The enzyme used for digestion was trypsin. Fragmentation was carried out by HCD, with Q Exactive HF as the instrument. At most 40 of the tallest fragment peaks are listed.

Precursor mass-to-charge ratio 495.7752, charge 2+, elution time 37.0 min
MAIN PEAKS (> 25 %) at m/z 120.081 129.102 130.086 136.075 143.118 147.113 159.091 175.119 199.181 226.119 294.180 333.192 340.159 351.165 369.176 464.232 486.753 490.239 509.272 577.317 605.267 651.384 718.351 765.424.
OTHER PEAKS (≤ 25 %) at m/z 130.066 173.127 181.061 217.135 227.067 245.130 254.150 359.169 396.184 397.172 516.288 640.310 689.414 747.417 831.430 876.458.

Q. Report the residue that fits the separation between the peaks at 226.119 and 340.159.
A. The gap amounts to 114.040; the matching residue is asparagine (N) at residue mass 114.043.

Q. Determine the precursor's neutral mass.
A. 989.536 Da, which is the difference m/z − 1.00728 multiplied by 2.

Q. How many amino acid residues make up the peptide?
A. 8 residues in total.

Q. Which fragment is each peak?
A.
imm F: 120.081
y1-H2O: 129.102
y1-NH3: 130.086
y1: 147.113
b2: 226.119
y2: 294.180
b3: 340.159
int. NPF: 359.169
y5: 651.384
y6: 765.424
y7-NH3: 876.458

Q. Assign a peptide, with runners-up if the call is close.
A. {"PQNPFIFK": 0.98}

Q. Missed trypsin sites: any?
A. None.